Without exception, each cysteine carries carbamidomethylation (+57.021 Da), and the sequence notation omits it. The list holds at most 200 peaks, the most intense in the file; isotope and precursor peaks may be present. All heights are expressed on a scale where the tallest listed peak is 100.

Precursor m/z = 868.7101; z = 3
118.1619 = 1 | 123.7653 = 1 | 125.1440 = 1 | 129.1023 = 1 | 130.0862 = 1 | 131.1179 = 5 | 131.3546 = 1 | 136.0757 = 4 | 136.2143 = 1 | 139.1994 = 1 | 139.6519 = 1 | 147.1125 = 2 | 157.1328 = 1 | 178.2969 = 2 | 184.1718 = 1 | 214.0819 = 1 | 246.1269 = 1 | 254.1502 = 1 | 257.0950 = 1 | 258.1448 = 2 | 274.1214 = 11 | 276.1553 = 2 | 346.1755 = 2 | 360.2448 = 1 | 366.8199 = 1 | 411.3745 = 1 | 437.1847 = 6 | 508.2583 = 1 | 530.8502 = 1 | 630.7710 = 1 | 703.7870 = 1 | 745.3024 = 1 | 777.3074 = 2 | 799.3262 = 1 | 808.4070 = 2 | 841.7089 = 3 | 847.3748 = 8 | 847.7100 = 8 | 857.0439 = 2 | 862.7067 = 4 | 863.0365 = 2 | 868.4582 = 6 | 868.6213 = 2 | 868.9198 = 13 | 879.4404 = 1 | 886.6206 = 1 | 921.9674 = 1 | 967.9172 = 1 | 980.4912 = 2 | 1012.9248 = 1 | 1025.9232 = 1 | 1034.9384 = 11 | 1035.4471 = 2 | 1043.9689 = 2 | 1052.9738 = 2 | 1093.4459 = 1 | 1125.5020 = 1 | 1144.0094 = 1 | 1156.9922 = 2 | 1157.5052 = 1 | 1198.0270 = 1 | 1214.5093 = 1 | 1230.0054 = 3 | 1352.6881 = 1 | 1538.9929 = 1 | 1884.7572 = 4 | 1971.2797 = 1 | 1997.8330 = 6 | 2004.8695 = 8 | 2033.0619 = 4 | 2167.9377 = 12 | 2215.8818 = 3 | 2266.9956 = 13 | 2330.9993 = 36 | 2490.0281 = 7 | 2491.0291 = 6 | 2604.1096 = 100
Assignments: 147.11 [y1 +K]; 276.16 [y2 +E]; 808.41 [y8]; 879.44 [y9 +A]; 980.49 [y10 +T]; 1884.76 [y17]; 1997.83 [y18 +L]; 1034.94 [y19 2+ +A]; 2167.94 [y20 +V]; 2331.00 [y21 +Y]; 274.12 [b2 +LC]; 437.18 [b3 +Y]; 2215.88 [b20]; 129.10 [y1-H2O]; 130.09 [y1-NH3]; 258.14 [y2-H2O]; 2004.87 [y19-CH4SO]; 1025.92 [y19-H2O 2+]; 2267.00 [y21-CH4SO]; 1156.99 [y21-H2O 2+]; 246.13 [a2]; 847.37 [prec-CH4SO 3+]; 862.71 [prec-H2O 3+]; 2604.11 [prec]; 136.08 [imm(Y)]; 847.71 [prec-CH4SO 3+ 13C]; 863.04 [prec-H2O 3+ 13C]; 1035.45 [y19 2+ 13C]
Candidates:
1. LCYVALDFEQEM(ox)ATAASSSSLEK with a calcium ion in place of two protons (+37.947 Da); the site is not settled (90%)
Measured neutral mass: 2603.108 Da

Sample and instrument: The sample was prepared from Homo sapiens. Proteins were subjected to digestion with trypsin. Run on Orbitrap Fusion Lumos. Processing: isotope clusters collapsed and converted to charge 1; other peaks left as measured.